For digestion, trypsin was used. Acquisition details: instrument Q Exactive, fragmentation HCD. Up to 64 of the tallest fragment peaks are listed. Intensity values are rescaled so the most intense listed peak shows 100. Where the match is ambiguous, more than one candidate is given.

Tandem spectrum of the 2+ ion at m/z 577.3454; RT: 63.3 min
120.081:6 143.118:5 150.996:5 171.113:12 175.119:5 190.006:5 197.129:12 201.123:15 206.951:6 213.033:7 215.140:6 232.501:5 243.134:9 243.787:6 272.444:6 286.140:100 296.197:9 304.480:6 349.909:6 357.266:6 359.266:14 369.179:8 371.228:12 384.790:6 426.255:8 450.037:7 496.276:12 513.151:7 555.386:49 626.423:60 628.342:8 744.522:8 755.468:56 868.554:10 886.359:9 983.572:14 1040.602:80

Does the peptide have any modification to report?
Negative.

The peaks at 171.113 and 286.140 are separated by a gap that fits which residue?
The spacing comes out at 115.027. That corresponds to aspartate (D), residue mass 115.027.

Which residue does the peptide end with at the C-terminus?
K, lysine.

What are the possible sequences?
1. IGDLEAPVVLK, probability 0.99

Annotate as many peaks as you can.
b3: 286.140
y10: 1040.602
y6: 626.423
y7: 755.468
y5: 555.386
y9: 983.572
y3: 359.266
b2: 171.113
int PV: 197.129
y8: 868.554
int LE: 243.134
int PVV: 296.197
int LE-CO: 215.140
a2: 143.118

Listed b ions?
b2 and b3.

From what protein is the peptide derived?
Large ribosomal subunit protein bL25 (rplY, A0A2K8UFH1), residues 68 to 78.

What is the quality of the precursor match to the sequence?
We calculate m/z 577.3450, so the error is +0.7 ppm.

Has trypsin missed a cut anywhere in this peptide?
Missed cleavages: none.